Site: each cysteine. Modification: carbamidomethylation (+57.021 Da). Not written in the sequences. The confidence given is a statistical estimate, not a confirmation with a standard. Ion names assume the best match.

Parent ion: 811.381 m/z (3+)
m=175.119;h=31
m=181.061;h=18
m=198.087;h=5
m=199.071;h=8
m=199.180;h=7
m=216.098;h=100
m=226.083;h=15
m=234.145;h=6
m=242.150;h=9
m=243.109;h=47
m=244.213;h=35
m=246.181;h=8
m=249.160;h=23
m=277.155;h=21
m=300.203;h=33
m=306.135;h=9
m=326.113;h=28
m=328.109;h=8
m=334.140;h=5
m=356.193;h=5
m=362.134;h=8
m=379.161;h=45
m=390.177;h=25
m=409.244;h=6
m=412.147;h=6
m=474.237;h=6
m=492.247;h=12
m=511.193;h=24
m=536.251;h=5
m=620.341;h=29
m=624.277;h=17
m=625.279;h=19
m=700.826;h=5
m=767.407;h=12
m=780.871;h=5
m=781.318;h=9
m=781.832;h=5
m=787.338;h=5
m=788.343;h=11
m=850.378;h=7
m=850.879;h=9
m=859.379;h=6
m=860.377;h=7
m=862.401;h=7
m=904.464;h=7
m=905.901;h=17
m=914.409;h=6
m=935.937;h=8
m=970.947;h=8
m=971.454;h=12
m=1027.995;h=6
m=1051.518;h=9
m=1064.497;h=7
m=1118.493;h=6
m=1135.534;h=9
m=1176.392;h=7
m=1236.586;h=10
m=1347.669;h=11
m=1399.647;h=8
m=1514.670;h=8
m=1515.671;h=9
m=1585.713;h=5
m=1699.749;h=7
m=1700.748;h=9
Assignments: 198.087 -> b2-H2O; 199.071 -> b2-NH3; 216.098 -> b2; 246.181 -> y2; 356.193 -> int(IQN); 362.134 -> b3-NH3; 379.161 -> b3; 409.244 -> y3; 474.237 -> b4-H2O; 492.247 -> b4; 620.341 -> y5; 767.407 -> y6; 850.378 -> y14++; 850.879 -> y14++ isotope; 904.464 -> y7; 905.901 -> y15-NH3++; 914.409 -> y15++; 970.947 -> y16++; 971.454 -> y16++ isotope; 1064.497 -> y8; 1135.534 -> y9; 1236.586 -> y10; 1399.647 -> y11; 1514.670 -> y12; 1515.671 -> y12 isotope; 1585.713 -> y13; 1699.749 -> y14; 1700.748 -> y14 isotope
ID: SQYLIQNADYTACHFPNYVK
Certainty: almost certain
Formula: C110H158N28O33S
Intensity explained: 44%
Cleavages seen: 16 of 19
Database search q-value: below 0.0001
From protein: pyruvate dehydrogenase (NADP(+)) (EHI_051060, C4LTX6)
Position in protein: 472-491
Organism: Entamoeba histolytica
Order not shown by the fragments: S1-Q2, P16-N17, V19-K20

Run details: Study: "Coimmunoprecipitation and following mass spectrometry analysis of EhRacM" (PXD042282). Organism(s): Entamoeba histolytica HM-1:IMSS. Sample conditions: strain: HM-1:IMSS; material: trophozoites; genotype: HA-EhRacM overexpression; treatment: DSP crosslinking; medium: BIS medium; extract: anti-HA co-immunoprecipitation eluate. Proteins were digested with trypsin. Data were collected on Orbitrap Fusion Lumos.